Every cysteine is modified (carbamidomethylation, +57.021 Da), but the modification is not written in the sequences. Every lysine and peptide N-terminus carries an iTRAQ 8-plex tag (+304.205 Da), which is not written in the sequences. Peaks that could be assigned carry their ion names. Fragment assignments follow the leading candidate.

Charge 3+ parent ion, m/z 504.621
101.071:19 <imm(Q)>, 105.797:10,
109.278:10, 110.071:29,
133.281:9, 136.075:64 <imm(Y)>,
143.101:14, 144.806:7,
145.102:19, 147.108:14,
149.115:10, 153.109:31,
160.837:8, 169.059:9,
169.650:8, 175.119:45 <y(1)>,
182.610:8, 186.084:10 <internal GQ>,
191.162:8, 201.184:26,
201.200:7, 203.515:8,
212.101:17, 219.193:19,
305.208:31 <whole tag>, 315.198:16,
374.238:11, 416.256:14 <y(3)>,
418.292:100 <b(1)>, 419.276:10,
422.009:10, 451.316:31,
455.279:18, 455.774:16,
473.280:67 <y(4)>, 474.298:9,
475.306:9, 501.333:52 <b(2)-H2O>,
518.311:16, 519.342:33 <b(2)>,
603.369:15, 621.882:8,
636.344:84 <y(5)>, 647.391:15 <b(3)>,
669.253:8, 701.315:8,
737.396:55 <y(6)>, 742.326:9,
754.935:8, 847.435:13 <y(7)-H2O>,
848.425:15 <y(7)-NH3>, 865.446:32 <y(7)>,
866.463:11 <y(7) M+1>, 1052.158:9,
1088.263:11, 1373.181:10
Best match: LTQQTYGQIR
P(correct): 99%
Mods: only the fixed ones | Elemental formula: C59[13C]7H110N19[15N]O20 | Calculated mass: 1510.8410 Da | Intensity explained: 57% | Bonds covered: 8 of 9 | Precursor neutral mass: 1510.841 Da | Order not shown by the fragments: Q8-I9

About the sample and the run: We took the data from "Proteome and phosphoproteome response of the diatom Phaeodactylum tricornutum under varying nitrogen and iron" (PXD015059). Sample origin: Phaeodactylum tricornutum. Conditions of this sample: material: cells; fraction: fraction 2. The spectra were recorded on LTQ Orbitrap Velos.